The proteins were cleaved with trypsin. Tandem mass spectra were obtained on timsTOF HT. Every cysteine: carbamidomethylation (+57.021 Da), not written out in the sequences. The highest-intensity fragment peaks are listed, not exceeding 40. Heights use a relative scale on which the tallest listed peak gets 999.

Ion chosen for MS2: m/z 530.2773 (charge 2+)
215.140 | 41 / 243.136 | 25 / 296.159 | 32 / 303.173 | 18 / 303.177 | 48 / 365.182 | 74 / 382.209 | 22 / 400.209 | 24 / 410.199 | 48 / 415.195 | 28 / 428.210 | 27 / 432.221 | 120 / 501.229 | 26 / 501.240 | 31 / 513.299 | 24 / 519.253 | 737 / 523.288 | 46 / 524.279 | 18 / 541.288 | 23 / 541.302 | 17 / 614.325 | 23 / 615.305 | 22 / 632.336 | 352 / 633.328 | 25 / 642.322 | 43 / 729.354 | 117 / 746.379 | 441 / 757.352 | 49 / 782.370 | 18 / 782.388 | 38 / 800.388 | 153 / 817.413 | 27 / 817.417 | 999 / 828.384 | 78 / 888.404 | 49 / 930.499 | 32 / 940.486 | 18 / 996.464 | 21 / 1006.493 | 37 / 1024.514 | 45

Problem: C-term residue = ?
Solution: R (arginine).

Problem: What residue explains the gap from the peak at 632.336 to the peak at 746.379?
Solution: Between the peaks lies a gap of 114.043, matching asparagine (N), for which the residue mass is 114.043.

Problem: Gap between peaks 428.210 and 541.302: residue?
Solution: For a gap of 113.092, the match is leucine or isoleucine (L/I), with residue mass 113.084.

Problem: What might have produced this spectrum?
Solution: EIANLSEQR
Reliability: very high, 99%

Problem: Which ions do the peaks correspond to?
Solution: 817.417 -> y7; 519.253 -> y4; 746.379 -> y6; 632.336 -> y5; 800.388 -> y7-NH3; 432.221 -> y3; 729.354 -> y6-NH3; 365.182 -> y6-NH3(2+); 410.199 -> b4-H2O; 303.177 -> y2; 523.288 -> b5-H2O; 215.140 -> a2; 296.159 -> b3-H2O; 930.499 -> y8; 501.240 -> y4-H2O; 415.195 -> y3-NH3; 428.210 -> b4; 243.136 -> b2; 400.209 -> y7-H2O(2+); 614.325 -> y5-H2O; 615.305 -> y5-NH3; 541.302 -> b5

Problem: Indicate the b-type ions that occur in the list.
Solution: b2, b4 and b5.

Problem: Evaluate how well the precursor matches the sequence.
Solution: Theoretical m/z = 530.2751, thus error = +4.2 ppm.

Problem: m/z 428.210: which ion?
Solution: mz=428.210; ion=b4; description=the first 4 residues (EIAN), charge 1+